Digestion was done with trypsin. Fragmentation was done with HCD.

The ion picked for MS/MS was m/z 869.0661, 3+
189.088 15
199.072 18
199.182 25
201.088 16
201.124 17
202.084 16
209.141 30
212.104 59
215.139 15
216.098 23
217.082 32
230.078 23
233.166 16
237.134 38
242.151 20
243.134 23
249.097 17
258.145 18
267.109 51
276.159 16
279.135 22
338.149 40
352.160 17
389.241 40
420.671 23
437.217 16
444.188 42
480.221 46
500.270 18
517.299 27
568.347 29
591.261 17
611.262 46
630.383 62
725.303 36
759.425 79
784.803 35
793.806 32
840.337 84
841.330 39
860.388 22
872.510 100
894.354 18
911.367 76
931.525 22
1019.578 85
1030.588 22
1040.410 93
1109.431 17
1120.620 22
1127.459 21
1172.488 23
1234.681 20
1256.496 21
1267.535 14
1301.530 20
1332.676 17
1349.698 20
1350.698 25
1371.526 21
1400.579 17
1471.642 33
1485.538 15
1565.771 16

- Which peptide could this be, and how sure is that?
  HVDQMNDAESEDNTFLELQLEK
Certainty: very high
Other candidates: none found

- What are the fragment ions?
  ES-CO internal = 189.088 | ES-H2O internal = 199.072 | AE internal = 201.088 | ND-CO internal = 202.084 | a2 = 209.141 | LE-CO internal = 215.139 | NT internal = 216.098 | ES internal = 217.082 | ND internal = 230.078 | b2 = 237.134 | LQ internal = 242.151 | LE internal = 243.134 | y2-H2O = 258.145 | y2 = 276.159 | b3 = 352.160 | y3 = 389.241 | b7++ = 420.671 | b4 = 480.221 | y4-NH3 = 500.270 | y4 = 517.299 | b5 = 611.262 | y5 = 630.383 | b6 = 725.303 | y6 = 759.425 | b14-H2O++ = 784.803 | b14++ = 793.806 | b7 = 840.337 | y7 = 872.510 | b8-NH3 = 894.354 | b8 = 911.367 | y8 = 1019.578 | b9 = 1040.410 | b10-H2O = 1109.431 | y9 = 1120.620 | b10 = 1127.459 | y10 = 1234.681 | b11 = 1256.496 | y11-NH3 = 1332.676 | y11 = 1349.698 | y11 iso1 = 1350.698 | b12 = 1371.526 | b13 = 1485.538 | y13 = 1565.771

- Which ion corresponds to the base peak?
  The peak at m/z 872.510 is y7: the last 7 residues (LELQLEK), charge 1+.

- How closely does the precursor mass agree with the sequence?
  The theoretical m/z is 869.0623, which gives an error of +4.4 ppm.